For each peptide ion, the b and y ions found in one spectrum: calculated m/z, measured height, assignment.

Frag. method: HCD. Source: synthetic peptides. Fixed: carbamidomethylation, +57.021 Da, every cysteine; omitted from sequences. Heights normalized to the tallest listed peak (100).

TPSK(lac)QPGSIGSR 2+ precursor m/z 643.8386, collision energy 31
199.108 31 b2
262.151 13 y2
286.140 7 b3
319.172 11 y3
337.185 2 y7(2+)
428.214 5 b8(2+)
432.257 2 y4
486.256 17 b4
513.267 16 b10(2+)
519.289 10 y5
544.788 6 y10(2+)
576.310 10 y6
593.315 19 y11(2+)
614.314 31 b5
673.363 100 y7
711.367 5 b6
801.421 25 y8
855.421 2 b8
1001.537 6 y9
1025.526 2 b10
1088.569 18 y10
1185.622 1 y11

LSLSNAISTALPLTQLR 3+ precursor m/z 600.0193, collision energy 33
175.119 4 y1
201.123 5 b2
259.158 1 y4(2+)
288.203 1 y2
314.207 1 b3
364.227 18 y6(2+)
401.239 1 b4
416.262 3 y3
420.769 1 y7(2+)
515.282 1 b5
517.309 18 y4
586.320 11 b6
630.393 11 y5
699.404 3 b7
699.409 3 y13(2+)
727.446 100 y6
786.436 1 b8
840.530 8 y7
887.483 1 b9
911.567 4 y8
958.520 2 b10
1012.615 2 y9
1071.604 1 b11
1099.647 6 y10
1212.731 1 y11

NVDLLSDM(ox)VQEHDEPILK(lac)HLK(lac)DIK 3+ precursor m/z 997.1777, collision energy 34
147.113 65 y1
214.119 100 b2
260.197 58 y2
329.146 100 b3
375.224 21 y3
442.230 52 b4
688.424 23 y5
825.483 23 y6
1138.683 28 y8
1218.110 31 y19(2+)

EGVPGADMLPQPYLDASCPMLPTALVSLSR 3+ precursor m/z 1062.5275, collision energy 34
175.119 30 y1
286.140 13 b3
375.235 13 y3
462.267 13 y4
561.336 13 y5
870.403 16 b9
943.557 100 y9
1056.641 12 y10
1284.734 82 y12
1444.765 13 y13
1531.797 15 y14
1717.861 16 y16

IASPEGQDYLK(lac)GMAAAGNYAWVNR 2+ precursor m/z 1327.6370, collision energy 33
175.119 28 y1
185.128 6 b2
272.160 10 b3
289.162 24 y2
388.230 22 y3
574.310 21 y4
645.347 23 y5
808.410 13 y6
922.453 12 y7
979.474 45 y8
1050.502 54 y18(2+)
1050.512 54 y9
1121.549 61 y10
1143.534 7 y20(2+)
1192.060 8 y21(2+)
1192.586 58 y11
1323.626 20 y12
1380.648 100 y13
1580.764 58 y14
1693.848 19 y15
1856.911 8 y16
1971.938 9 y17

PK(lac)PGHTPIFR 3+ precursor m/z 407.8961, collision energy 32
175.119 28 y1
266.666 39 y4(2+)
295.158 47 b5(2+)
298.176 55 b2
317.190 7 y5(2+)
322.187 13 y2
345.682 19 b6(2+)
385.719 7 y6(2+)
395.229 1 b3
414.230 3 y7(2+)
435.271 14 y3
452.250 14 b4
462.756 9 y8(2+)
532.324 100 y4
562.814 4 y9(2+)
589.309 24 b5
633.372 16 y5
690.357 1 b6
770.431 1 y6
827.452 3 y7
924.505 1 y8

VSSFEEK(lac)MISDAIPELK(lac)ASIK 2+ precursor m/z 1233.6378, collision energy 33
147.113 25 y1
260.197 13 y2
347.229 16 y3
418.266 33 y4
618.382 30 y5
731.466 24 y6
879.409 12 b7
957.562 100 y8
1256.710 10 y11
1343.742 31 y12
1456.826 22 y13

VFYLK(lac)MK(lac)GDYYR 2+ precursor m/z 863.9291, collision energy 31
175.119 83 y1
247.144 100 b2
338.182 16 y2
410.207 48 b3
501.246 54 y3
523.292 1 b4
556.296 10 b8(2+)
602.787 3 y8(2+)
616.273 12 y4
673.294 69 y5
723.408 6 b5
740.861 5 y10(2+)
873.410 51 y6
1004.451 87 y7
1204.567 53 y8
1317.651 38 y9
1480.714 28 y10

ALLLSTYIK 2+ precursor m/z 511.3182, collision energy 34
147.113 33 y1
185.128 76 b2
260.197 19 y2
298.213 26 b3
423.260 21 y3
524.308 14 y4
611.340 79 y5
724.424 100 y6
837.508 93 y7

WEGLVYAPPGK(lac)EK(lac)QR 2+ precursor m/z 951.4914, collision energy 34
175.119 8 y1
316.129 14 b2
373.151 23 b3
486.235 4 b4
493.767 2 y7(2+)
503.294 4 y3
542.293 12 y8(2+)
577.812 1 y9(2+)
585.303 2 b5
632.336 2 y4
748.366 2 b6
819.404 2 b7
832.452 1 y5
889.474 7 y6
986.527 11 y7
1083.579 100 y8
1154.616 31 y9
1317.680 37 y10
1416.748 13 y11
1586.854 5 y13

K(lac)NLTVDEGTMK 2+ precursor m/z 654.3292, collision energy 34
147.113 100 y1
315.166 76 b2
428.250 17 b3
565.265 12 y5
779.360 24 y7
880.408 34 y8
993.492 24 y9
1107.535 33 y10

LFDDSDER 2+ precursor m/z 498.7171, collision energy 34
175.119 42 y1
261.160 6 b2
304.162 65 y2
376.187 1 b3
419.188 3 y3
506.221 28 y4
621.247 34 y5
736.274 100 y6
883.343 51 y7